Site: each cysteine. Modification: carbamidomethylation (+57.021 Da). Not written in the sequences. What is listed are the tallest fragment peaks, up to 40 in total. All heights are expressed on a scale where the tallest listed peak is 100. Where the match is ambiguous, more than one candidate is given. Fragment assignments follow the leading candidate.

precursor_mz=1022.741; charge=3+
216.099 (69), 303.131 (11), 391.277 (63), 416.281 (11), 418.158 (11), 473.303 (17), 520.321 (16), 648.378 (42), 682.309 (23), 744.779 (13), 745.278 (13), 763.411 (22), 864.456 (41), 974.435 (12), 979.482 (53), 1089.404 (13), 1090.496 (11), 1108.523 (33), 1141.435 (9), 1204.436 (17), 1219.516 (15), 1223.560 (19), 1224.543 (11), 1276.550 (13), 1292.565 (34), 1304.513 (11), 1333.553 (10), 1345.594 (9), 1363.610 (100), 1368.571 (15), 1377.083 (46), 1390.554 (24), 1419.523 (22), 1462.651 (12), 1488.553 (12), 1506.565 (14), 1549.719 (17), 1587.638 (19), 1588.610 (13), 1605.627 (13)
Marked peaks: b2 216.099; b3 303.131; y3 391.277; b4 418.158; y4 520.321; y5 648.378; y12-H3PO4^2 682.309; b13-H2O^2 744.779; b13-NH3^2 745.278; y6 763.411; y7 864.456; y8 979.482; y9 1108.523; b10 1141.435; y21-H3PO4^2 1219.516; y10 1223.560; y11-H3PO4 1292.565; b11 1304.513; y23-H3PO4^2 1333.553; y12-H3PO4 1363.610; y24-H3PO4^2 1377.083; y11 1390.554; b12 1419.523; b13-H2O 1488.553; b13 1506.565; y14-H3PO4 1549.719; b14-H2O 1587.638; b14-NH3 1588.610; b14 1605.627
Rank 1: SQSDLDDQHDYDSVAS(ph)DEDTDQEPLR(+6)
Confidence in the match: 99%
Modified residues: phosphorylation on S16 and a heavy SILAC label on R26
Chemical formula: C113[13C]6H179N34O59P
Calculated monoisotopic mass: 3065.1991 Da
Explained intensity: 85%
Bonds covered: 17 of 25
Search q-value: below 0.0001
Precursor neutral mass: 3065.201 Da

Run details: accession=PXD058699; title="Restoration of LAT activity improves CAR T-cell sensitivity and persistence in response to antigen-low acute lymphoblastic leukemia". The sample was taken from Homo sapiens. Sample conditions: strain: Jurkat (CD22BBz CAR clone) co-incubated with NALM6; material: cells; time: 15 min co-incubation; extract: phosphopeptides (TiO2 and Fe-NTA enrichment); fraction: high pH fraction 5. The sample was digested using trypsin. The mass spectrometer used was Q Exactive HF-X, with HCD as the fragmentation method.